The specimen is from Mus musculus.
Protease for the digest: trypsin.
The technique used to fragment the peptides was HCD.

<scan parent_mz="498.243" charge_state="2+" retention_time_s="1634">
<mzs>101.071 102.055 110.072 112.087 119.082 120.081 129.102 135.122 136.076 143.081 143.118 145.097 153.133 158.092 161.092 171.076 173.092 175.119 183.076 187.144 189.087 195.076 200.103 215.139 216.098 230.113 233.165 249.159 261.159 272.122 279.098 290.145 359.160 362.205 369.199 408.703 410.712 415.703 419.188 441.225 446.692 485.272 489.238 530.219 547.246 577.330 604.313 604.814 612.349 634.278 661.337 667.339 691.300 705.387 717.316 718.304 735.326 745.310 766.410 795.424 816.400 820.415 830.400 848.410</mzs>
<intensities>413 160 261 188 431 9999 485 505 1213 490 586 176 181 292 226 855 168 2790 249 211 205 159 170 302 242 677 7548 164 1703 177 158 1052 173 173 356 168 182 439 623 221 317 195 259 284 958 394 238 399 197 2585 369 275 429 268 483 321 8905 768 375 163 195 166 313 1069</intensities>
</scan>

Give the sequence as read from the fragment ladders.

The neutral mass is 994.471 Da for the 2+ precursor at m/z 498.243.

Reading the y ions from the C-terminus, with water plus a proton (19.018) as the start:
y1 175.119: +156.101 = R
y2 290.145: +115.026 = D
y3 419.188: +129.043 = E
y4 547.246: +128.058 = Q
y5 634.278: +87.032 = S
y6 735.326: +101.048 = T
y7 848.410: +113.084 = L/I
Remaining mass between the last y ion and MH+: 147.07 = F

b series, N-terminal end first, starting from the mass of a proton (1.007):
b2 261.159: +260.152 = a gap (could be F + L/I, in either order)
b3 362.205: +101.046 = T

The assignment is FLTSQEDR, and calculation gives its mass as 994.472 Da. Note that the steps do not separate L from I.

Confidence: high, 99%
Fragment annotation: y1 (175.119), y2 (290.145), y3 (419.188), y4 (547.246), y5 (634.278), y6 (735.326), y7 (848.410), b2 (261.159), b3 (362.205), y1-17 (158.092), y4-17 (530.219), y6-18 (717.316), y6-17 (718.304), y6-18^2+ (359.160), y7-18 (830.400), y7-18^2+ (415.703), a2 (233.165), prec-18^2+ (489.238), internal TS-28 (161.092), internal TS-18 (171.076), internal LT-28 (187.144), internal TS (189.087), internal LT (215.139), internal SQ (216.098), imm. Q (101.071), imm. E (102.055), imm. R-17 (112.087), imm. F (120.081)